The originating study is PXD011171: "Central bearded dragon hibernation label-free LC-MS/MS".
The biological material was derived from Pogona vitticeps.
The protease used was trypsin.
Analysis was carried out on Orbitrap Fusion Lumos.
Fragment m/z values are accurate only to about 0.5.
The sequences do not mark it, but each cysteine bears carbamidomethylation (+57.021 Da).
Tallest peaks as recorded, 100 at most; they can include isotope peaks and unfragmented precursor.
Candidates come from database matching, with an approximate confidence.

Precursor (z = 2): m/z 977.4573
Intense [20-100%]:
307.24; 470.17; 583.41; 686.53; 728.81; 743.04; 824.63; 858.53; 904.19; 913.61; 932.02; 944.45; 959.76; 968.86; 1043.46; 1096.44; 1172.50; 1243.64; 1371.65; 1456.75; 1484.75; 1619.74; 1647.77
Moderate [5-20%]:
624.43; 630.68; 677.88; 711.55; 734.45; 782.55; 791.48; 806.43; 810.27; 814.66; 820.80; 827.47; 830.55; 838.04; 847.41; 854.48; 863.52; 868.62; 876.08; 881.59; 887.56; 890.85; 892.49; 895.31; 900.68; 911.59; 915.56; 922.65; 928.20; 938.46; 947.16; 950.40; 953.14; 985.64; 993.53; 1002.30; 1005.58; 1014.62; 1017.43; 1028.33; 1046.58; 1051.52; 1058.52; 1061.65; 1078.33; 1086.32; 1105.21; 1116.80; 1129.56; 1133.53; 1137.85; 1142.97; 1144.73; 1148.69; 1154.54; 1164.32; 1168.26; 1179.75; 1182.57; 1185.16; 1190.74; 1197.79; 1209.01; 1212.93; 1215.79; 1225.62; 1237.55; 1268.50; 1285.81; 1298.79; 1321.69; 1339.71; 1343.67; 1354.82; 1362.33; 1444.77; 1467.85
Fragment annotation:
mz,ion
307.24,y2 +CK
470.17,y3 +Y
583.41,y4 +L
782.55,y6 +AQ
911.59,y7 +E
1096.44,y9 +GQ
1339.71,y11 +NE
1467.85,y12 +K
791.48,y13++ +N
858.53,b7
915.56,b8 +G
1043.46,b9 +Q
1172.50,b10 +E
1243.64,b11 +A
1371.65,b12 +Q
1484.75,b13 +L
1647.77,b14 +Y
1154.54,b10-H2O
711.55,y5 or b6-H2O
1225.62,y10 or b11-H2O
968.86,prec-H2O++
Leading candidate: RSENKNEGQEAQLYCK (confidence 99%)
Formula: C79H128N26O30S
Mass error: -0.5 ppm
Share of listed intensity explained: 33%
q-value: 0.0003
Source protein: Neuroplastin isoform X2 (NPTN, A0A6J0UML2)
Species: Pogona vitticeps
Measured neutral mass: 1952.900 Da